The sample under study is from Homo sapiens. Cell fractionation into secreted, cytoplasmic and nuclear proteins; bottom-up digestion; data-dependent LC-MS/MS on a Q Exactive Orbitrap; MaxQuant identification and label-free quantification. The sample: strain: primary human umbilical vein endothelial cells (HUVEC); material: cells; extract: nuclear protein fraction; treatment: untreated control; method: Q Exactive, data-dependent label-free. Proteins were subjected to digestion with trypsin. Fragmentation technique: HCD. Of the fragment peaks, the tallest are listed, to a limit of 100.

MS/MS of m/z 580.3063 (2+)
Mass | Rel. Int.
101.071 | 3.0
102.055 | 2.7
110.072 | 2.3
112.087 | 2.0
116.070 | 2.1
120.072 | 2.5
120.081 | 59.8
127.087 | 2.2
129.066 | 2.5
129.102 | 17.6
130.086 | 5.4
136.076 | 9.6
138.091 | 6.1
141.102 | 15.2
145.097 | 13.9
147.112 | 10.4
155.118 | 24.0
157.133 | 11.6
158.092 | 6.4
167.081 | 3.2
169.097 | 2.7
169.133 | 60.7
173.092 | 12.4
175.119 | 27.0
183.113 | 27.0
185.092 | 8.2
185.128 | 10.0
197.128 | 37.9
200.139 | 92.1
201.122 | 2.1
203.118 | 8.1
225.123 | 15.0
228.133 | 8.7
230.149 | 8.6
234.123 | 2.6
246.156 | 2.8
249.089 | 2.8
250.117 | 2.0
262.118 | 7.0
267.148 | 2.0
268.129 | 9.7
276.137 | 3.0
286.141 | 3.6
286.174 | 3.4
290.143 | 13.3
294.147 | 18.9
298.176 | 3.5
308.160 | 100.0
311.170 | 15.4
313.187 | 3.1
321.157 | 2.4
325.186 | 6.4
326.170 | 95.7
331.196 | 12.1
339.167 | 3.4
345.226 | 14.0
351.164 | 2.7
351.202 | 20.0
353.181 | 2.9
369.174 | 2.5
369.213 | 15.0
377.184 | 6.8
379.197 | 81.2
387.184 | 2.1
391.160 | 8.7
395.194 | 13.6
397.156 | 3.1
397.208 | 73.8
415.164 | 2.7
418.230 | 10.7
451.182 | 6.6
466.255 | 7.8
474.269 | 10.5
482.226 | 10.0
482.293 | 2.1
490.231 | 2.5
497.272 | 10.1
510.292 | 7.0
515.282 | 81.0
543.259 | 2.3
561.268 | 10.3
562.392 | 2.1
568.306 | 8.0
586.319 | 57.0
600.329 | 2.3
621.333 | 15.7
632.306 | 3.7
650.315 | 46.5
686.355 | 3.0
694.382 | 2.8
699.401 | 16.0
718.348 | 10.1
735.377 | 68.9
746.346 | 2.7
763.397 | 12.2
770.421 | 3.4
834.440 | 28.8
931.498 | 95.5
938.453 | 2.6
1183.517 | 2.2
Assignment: N(deam)LPVNFEVAR
Estimated probability: 0.70
Alternative assignments: NLPVNFEVAR selected as M+1 (confidence 0.20)
Organism: Homo sapiens
Neutral mass: 1158.598 Da
Explained peaks under the best match: 102.055 E immonium; 112.087 R-NH3 immonium; 120.081 F immonium; 158.092 y1-NH3; 175.119 y1; 201.122 a2; 246.156 y2; 298.176 a3; 308.160 b3-H2O; 311.170 y5(2+); 326.170 b3; 345.226 y3; 391.160 internal NFE; 466.255 y8(2+); 474.269 y4; 490.231 internal VNFE; 621.333 y5; 686.355 b6; 718.348 y6-NH3; 735.377 y6; 834.440 y7; 931.498 y8